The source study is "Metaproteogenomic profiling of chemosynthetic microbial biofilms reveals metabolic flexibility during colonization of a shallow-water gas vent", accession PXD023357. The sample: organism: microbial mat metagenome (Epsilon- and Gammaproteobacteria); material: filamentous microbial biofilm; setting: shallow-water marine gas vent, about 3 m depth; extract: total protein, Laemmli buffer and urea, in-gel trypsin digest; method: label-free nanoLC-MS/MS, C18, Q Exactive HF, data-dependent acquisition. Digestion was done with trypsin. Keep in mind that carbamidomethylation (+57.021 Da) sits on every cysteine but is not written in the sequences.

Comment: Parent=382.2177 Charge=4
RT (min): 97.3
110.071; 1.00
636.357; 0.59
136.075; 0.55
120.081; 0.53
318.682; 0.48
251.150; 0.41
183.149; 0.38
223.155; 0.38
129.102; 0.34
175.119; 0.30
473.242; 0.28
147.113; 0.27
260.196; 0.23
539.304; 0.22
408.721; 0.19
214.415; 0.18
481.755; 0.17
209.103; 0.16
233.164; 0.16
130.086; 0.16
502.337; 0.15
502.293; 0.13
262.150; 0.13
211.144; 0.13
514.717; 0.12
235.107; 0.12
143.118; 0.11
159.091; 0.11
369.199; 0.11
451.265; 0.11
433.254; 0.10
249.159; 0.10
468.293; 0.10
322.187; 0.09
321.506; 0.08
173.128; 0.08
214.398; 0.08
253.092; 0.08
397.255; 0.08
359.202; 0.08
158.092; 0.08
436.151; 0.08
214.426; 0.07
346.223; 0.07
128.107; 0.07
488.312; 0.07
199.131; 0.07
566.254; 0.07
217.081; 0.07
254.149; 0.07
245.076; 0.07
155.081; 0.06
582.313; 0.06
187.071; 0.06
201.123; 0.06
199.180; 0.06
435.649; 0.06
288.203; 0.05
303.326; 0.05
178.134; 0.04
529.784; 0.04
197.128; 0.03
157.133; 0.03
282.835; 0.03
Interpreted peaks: 110.071: immonium H; 251.150: b2; 223.155: a2; 129.102: y1-18; 473.242: b8(2+); 147.113: y1; 260.196: y2; 408.721: b7(2+); 481.755: y8(2+); 130.086: y1-17; 451.265: b4; 433.254: b4-18; 468.293: y4; 322.187: internal LAH; 321.506: y8(3+); 397.255: y3; 359.202: y9(3+); 346.223: b3-18; 199.131: y3(2+); 529.784: b9(2+)
Candidate sequences:
1. HILSLHDELAHLK (confidence 50%)
2. HILSLHDELAHIK (confidence 50%)
Precursor neutral mass: 1524.842 Da